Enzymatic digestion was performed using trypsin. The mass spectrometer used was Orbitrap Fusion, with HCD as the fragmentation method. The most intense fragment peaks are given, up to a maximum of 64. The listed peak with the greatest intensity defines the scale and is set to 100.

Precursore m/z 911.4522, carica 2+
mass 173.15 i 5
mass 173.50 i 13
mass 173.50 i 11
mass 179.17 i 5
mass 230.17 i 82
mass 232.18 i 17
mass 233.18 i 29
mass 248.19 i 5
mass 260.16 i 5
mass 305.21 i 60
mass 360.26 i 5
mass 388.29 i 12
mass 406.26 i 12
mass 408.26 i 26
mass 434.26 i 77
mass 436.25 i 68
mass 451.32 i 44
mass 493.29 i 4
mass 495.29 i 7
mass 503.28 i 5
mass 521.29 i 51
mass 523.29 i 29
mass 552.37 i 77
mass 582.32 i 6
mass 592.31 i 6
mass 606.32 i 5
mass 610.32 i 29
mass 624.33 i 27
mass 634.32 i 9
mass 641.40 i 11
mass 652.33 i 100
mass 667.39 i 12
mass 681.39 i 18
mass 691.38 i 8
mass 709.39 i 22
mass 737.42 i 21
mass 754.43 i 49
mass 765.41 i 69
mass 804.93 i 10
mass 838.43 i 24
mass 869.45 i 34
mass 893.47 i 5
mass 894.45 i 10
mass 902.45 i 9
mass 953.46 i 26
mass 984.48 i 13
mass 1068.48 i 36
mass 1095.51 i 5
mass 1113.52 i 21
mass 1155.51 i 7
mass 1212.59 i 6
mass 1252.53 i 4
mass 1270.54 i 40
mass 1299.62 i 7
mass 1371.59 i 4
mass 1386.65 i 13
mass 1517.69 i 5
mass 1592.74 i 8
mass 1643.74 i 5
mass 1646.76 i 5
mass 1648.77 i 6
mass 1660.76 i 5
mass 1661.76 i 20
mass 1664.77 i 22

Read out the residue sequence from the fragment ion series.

With a charge of 2+, the precursor at m/z 911.4522 amounts to 1820.890 Da as a neutral molecule.

y ions read from the C-terminal end; the starting point is water plus a proton (19.018):
y1 451.32: +432.30 = K(+304.21)
y2 552.37: +101.05 = T
y3 667.39: +115.02 = D
y4 754.43: +87.04 = S
y5 869.45: +115.02 = D
y6 984.48: +115.03 = D
y7 1113.52: +129.04 = E
y8 1212.59: +99.07 = V
y9 1299.62: +87.03 = S
y10 1386.65: +87.03 = S
From: last y ion; to: whole peptide (MH+); difference: 435.25 = M with the terminal +304.21

b ions in order from the N-terminus, measured from a proton (1.007):
b1 436.25: +435.24 = M with the terminal +304.21
b2 523.29: +87.04 = S
b3 610.32: +87.03 = S
b4 709.39: +99.07 = V
b5 838.43: +129.04 = E
b6 953.46: +115.03 = D
b7 1068.48: +115.02 = D
b8 1155.51: +87.03 = S
b9 1270.54: +115.03 = D
b10 1371.59: +101.05 = T
From the last b ion up to MH+ less water: 432.30 = K(+304.21)

With a calculated mass of 1820.896 Da, (+304.21)-MSSVEDDSDTK(+304.21) is the matched peptide.

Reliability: 99%
Ions assigned: cleaved tag (305.21), a1 (408.26), b1 (436.25), y1 (451.32), a2 (495.29), b2 (523.29), y2 (552.37), a3 (582.32), b3-H2O (592.31), b3 (610.32), y3 (667.39), a4 (681.39), b4-H2O (691.38), b4 (709.39), y4 (754.43), b5 (838.43), y5 (869.45), precursor-H2O++ (902.45), b6 (953.46), y6 (984.48), b7 (1068.48), y7-H2O (1095.51), y7 (1113.52), b8 (1155.51), y8 (1212.59), b9-H2O (1252.53), b9 (1270.54), y9 (1299.62), b10 (1371.59), y10 (1386.65)